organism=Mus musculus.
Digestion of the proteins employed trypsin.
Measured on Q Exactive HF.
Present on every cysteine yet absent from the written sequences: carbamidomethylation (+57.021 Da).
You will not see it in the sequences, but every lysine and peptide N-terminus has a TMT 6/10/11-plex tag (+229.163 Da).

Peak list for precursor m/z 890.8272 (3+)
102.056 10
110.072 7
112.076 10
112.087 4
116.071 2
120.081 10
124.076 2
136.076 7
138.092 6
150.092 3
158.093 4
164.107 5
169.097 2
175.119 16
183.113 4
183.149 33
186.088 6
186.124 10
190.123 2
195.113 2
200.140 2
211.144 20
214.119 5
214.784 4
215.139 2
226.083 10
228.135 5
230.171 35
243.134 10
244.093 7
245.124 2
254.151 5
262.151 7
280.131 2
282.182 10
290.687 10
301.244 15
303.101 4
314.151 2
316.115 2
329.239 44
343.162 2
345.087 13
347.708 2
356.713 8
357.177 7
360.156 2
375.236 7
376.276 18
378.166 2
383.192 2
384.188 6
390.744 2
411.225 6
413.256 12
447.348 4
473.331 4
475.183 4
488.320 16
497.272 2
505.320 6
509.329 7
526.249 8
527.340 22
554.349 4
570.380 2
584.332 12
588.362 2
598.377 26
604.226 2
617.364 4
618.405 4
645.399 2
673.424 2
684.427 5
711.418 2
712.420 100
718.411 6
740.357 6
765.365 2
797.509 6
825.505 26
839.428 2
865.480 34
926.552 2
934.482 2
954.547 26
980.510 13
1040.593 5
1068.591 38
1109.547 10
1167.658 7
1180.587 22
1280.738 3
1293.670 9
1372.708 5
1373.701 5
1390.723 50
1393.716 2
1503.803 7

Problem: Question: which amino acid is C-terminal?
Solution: R, arginine.

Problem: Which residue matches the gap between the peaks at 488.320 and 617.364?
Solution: Delta = 129.044; match: glutamate (E) (residue mass 129.043).

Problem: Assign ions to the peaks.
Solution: 175.119 [y1+ +R]; 262.151 [y2+ +S]; 375.236 [y3+ +L]; 488.320 [y4+ +I]; 617.364 [y5+ +E]; 718.411 [y6+ +T]; 865.480 [y7+ +F]; 980.510 [y8+ +D]; 1109.547 [y9+ +E]; 1180.587 [y10+ +A]; 1293.670 [y11+ +L]; 1390.723 [y12+ +P]; 1503.803 [y13+ +L]; 329.239 [b1+ +V]; 527.340 [b3+ +PT]; 598.377 [b4+ +A]; 712.420 [b5+ +N]; 825.505 [b6+ +L]; 954.547 [b7+ +E]; 1068.591 [b8+ +N]; 1167.658 [b9+ +V]; 1280.738 [b10+ +L]; 158.093 [y1-NH3+]; 245.124 [y2-NH3+]; 1372.708 [y12-H2O+]; 1373.701 [y12-NH3+]; 509.329 [b3-H2O+]; 301.244 [a1+]; 570.380 [a4+]; 684.427 [a5+]; 797.509 [a6+]; 926.552 [a7+]; 1040.593 [a8+]; 183.149 [internal LP-CO]; 186.088 [internal AN]; 186.124 [internal NV-CO]; 200.140 [internal NL-CO]; 211.144 [internal LP]; 214.119 [internal NV]; 215.139 [internal LE-CO]; 226.083 [internal EN-H2O]; 228.135 [internal NL]; 243.134 [internal LE]; 244.093 [internal EN]; 282.182 [internal PLA]; 316.115 [internal AED]; 343.162 [internal ENV]; 357.177 [internal NLE]; 360.156 [internal FTE-H2O]; 378.166 [internal FTE]; 384.188 [internal PTAN]; 411.225 [internal PLAE]; 497.272 [internal PTANL]; 526.249 [internal PLAED]; 102.056 [imm. E]; 112.087 [imm. R-NH3]; 120.081 [imm. F]; 230.171 [cleaved tag]

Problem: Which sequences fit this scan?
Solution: VPTANLENVLPLAEDFTEILSR (0.99)

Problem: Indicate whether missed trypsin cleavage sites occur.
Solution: The peptide contains none.

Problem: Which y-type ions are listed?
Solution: y1, y2, y3, y4, y5, y6, y7, y8, y9, y10, y11, y12 and y13.

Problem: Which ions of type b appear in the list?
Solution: b1, b3, b4, b5, b6, b7, b8, b9 and b10.

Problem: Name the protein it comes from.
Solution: Vitamin D-binding protein (Gc, P21614), residues 243 to 264.